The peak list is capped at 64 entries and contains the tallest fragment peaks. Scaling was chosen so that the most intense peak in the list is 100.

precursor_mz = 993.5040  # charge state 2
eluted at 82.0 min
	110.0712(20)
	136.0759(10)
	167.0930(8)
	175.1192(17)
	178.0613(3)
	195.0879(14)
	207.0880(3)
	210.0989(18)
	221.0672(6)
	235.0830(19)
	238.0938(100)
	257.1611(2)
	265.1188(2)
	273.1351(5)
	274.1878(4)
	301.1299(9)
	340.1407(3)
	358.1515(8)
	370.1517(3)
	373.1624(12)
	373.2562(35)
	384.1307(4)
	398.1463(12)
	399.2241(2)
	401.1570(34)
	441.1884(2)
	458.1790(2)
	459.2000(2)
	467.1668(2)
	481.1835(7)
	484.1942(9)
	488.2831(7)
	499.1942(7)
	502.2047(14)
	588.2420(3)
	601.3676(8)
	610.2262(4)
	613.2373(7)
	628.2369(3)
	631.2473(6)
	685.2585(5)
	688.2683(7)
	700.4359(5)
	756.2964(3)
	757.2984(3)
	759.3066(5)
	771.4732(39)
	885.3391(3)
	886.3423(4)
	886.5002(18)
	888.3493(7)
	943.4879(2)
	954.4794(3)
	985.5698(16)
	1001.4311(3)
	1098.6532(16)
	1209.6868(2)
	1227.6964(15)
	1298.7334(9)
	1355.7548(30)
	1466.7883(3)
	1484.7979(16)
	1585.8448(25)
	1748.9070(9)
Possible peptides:
1) (carb)-GHYTEGAELVDAVLDVVR - confident
PTMs: carbamylation on the N-terminus
Chemical formula: C86H136N24O30
Precursor error: +4.0 ppm
Explained intensity: 80%
Bonds covered: 17 of 17
Identified fragments: 110.07 immonium H, 136.08 immonium Y, 175.12 y1, 210.10 a2, 238.09 b2, 257.16 y2-NH3, 265.12 internal YT, 273.14 internal HY-CO, 274.19 y2, 301.13 internal HY, 373.16 a3, 373.26 y3, 399.22 internal LVDA, 401.16 b3, 484.19 b4-H2O, 488.28 y4, 502.20 b4, 601.37 y5, 613.24 b5-H2O, 631.25 b5, 688.27 b6, 700.44 y6, 759.31 b7, 771.47 y7, 886.50 y8, 888.35 b8, 943.49 y17^2+, 985.57 y9, 1001.43 b9, 1098.65 y10, 1209.69 y11-H2O, 1227.70 y11, 1298.73 y12, 1355.75 y13, 1466.79 y14-H2O, 1484.80 y14, 1585.84 y15, 1748.91 y16

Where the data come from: The sample is from Homo sapiens. Digestion enzyme: trypsin. Which fragmentation method? HCD.